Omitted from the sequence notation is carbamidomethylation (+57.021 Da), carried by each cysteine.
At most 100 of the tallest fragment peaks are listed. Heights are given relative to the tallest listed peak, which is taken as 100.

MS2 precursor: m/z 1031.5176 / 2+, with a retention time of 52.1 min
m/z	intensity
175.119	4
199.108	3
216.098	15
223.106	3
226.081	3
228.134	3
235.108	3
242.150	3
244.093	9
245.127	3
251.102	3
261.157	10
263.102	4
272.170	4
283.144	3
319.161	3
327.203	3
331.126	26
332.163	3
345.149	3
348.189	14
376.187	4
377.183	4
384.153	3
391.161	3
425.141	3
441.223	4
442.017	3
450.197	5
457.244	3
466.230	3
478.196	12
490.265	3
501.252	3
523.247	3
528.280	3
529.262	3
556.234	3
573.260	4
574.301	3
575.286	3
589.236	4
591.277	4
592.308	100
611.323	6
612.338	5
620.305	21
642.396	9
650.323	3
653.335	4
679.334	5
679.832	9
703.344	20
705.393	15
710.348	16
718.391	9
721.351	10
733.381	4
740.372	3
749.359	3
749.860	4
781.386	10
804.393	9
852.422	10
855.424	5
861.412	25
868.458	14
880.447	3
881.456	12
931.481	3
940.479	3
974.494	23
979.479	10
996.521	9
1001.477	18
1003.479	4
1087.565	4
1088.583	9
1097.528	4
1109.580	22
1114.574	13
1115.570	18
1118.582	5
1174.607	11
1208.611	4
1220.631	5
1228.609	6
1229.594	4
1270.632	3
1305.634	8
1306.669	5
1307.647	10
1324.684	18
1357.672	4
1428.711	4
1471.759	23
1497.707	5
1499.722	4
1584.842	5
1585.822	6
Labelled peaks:
* 261.16 = y2 +NK
* 348.19 = y3 +S
* 592.31 = y5 +PF
* 705.39 = y6 +L
* 868.46 = y7 +Y
* 996.52 = y8 +Q
* 1324.68 = y11 +SQL
* 1471.76 = y12 +F
* 1584.84 = y13 +L
* 216.10 = b2 +SQ
* 331.13 = b3 +D
* 478.20 = b4 +F
* 591.28 = b5 +L
* 574.30 = y5-H2O
* 575.29 = y5-NH3
* 979.48 = y8-NH3
* 1220.63 = y10-NH3
* 1306.67 = y11-H2O
* 573.26 = b5-H2O
* 450.20 = a4
* 235.11 = internal FS
* 242.15 = internal QL
* 244.09 = internal QD
* 245.13 = internal PF
* 263.10 = internal DF
* 332.16 = internal PFS
* 376.19 = internal DFL
* 391.16 = internal QDF
* 457.24 = internal SQLQ
Best hit: SQDFLFSQLQYLPFSNK (99%)
PTMs: none
Chemical formula: C97H140N22O28
Monoisotopic mass: 2061.0207 Da
Precursor mass error: -0.0 ppm
Matched intensity: 41%
Bond coverage: 11 of 16
Source protein: Nuclear pore complex protein Nup205 (NUP205, Q92621)
Location: 1087-1103
Measured neutral mass: 2061.021 Da

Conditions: Material from Homo sapiens was analysed. Recorded for this sample: run type: fraction series; strain: Hep3B; material: cells; health: hepatocellular carcinoma; method: Q Exactive, data-dependent LC-MS/MS; fraction: fraction 19. Ion dissociation was performed by HCD.